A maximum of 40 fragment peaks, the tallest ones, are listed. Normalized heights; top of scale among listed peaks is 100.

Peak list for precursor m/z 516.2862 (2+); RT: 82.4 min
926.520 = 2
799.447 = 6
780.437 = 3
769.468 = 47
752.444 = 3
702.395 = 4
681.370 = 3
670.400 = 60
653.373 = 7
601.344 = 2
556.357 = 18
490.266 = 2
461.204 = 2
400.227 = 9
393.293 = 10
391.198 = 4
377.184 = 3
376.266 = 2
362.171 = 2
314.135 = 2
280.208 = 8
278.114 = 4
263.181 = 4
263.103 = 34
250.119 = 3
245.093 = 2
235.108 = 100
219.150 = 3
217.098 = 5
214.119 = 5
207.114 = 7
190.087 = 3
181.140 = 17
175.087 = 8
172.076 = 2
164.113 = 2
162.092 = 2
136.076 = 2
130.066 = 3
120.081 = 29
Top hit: DFVNYLVR(+6) (99%)
Modifications: a heavy SILAC label on R8; Monoisotopic mass: 1030.5543 Da; Precursor mass error: +3.4 ppm; Intensity explained: 85%; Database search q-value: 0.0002; From protein: ATP-dependent RNA helicase A (DHX9, Q08211); Protein positions: 64-71; Organism: Homo sapiens; Measured neutral mass: 1030.558 Da
Annotation:
181.140,y_1
280.208,y_2
393.293,y_3
556.357,y_4
670.400,y_5
769.468,y_6
263.103,b_2
362.171,b_3
164.113,y_1-NH3
263.181,y_2-NH3
376.266,y_3-NH3
653.373,y_5-NH3
752.444,y_6-NH3
245.093,b_2-H2O
235.108,a_2
214.119,internal VN
250.119,internal NY-CO
278.114,internal NY
377.184,internal VNY
391.198,internal NYL
490.266,internal VNYL
120.081,immonium F
136.076,immonium Y

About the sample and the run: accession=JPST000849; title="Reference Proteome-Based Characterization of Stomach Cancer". Taxon: Homo sapiens. Experimental condition: strain: SNU-16; material: cells; health: stomach cancer; fraction: fraction 6. The proteins underwent trypsin digestion. These are HCD spectra acquired on Q Exactive.